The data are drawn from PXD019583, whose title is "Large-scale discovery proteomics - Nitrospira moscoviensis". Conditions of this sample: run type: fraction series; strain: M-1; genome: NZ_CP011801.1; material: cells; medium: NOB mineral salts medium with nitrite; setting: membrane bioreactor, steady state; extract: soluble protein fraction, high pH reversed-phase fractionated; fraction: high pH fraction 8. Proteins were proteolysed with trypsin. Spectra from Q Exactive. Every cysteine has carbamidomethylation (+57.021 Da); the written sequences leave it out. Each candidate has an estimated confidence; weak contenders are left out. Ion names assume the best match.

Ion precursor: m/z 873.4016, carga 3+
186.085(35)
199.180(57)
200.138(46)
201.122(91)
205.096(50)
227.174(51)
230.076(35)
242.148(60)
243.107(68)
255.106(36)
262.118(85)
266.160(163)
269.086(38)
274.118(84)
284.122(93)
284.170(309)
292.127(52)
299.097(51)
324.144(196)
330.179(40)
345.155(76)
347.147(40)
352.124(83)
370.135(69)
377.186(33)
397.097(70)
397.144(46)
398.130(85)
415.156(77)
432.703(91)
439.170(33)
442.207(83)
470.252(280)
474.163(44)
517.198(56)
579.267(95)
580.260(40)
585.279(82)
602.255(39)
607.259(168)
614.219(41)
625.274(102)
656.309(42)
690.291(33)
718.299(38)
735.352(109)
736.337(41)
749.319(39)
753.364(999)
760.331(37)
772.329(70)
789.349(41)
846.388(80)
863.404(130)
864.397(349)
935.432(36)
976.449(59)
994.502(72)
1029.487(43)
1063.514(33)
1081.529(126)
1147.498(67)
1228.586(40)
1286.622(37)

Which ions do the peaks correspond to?
- y2, 284.170
- y3, 470.252
- y4, 585.279
- y5, 656.309
- y6, 753.364
- y6++, 377.186
- y8, 994.502
- y9, 1081.529
- b3, 230.076
- b5, 415.156
- b8, 789.349
- b11, 1147.498
- y2-H2O, 266.160
- y6-H2O, 735.352
- y6-NH3, 736.337
- y7-H2O, 863.404
- y7-NH3, 864.397
- y7-NH3++, 432.703
- b5-H2O, 397.144
- b5-NH3, 398.130
- b8-NH3, 772.329
- b14-H2O++, 760.331
- internal NA, 186.085
- internal SI, 201.122
- internal GF, 205.096
- internal IQ, 242.148
- internal GNA, 243.107
- internal FN, 262.118
- internal GFS-H2O, 274.118
- internal PAD, 284.122
- internal GFS, 292.127
- internal WH, 324.144
- internal DWH, 439.170
- internal DDWG, 474.163
- internal PADWH, 607.259

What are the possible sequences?
GDGNAFNLKDDWGFSIQPADWHK, 0.99

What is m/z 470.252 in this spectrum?
Peak at m/z 470.252, assigned y3: the last 3 residues (WHK), charge 1+.

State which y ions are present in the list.
y2, y3, y4, y5, y6, y8 and y9.